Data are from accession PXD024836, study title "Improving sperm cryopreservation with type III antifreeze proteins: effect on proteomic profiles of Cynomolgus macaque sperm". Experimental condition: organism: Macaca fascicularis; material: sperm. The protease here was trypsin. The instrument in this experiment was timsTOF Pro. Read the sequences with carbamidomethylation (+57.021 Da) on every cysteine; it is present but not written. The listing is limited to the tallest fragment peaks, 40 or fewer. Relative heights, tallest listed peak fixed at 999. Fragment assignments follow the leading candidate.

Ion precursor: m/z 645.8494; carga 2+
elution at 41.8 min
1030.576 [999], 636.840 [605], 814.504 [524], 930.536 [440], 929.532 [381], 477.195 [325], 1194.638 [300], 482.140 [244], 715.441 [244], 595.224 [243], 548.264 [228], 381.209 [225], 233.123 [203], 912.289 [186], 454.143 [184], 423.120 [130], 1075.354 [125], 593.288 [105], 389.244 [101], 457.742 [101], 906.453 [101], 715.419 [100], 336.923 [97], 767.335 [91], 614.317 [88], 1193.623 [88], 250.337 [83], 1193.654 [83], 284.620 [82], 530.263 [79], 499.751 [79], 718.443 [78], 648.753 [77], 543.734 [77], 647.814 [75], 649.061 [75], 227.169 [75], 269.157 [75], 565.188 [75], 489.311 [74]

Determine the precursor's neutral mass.
The value is 1289.684 Da, the product of (m/z − 1.00728) and 2.

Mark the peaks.
233.123 -> a2 | 389.244 -> y3 | 477.195 -> b4 | 636.840 -> p-18^2 | 715.441 -> y6 | 814.504 -> y7 | 929.532 -> y8 | 930.536 -> y8 iso1 | 1030.576 -> y9 | 1193.654 -> y10

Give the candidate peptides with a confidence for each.
1. PYTDVNIVTIR (0.99)

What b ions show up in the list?
b4.

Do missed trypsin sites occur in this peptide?
Count: 0.

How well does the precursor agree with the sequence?
Using the theoretical m/z of 645.8563, one obtains an error of -10.6 ppm.

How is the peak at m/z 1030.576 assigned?
m/z 1030.576: y9, the last 9 residues (TDVNIVTIR), charge 1+.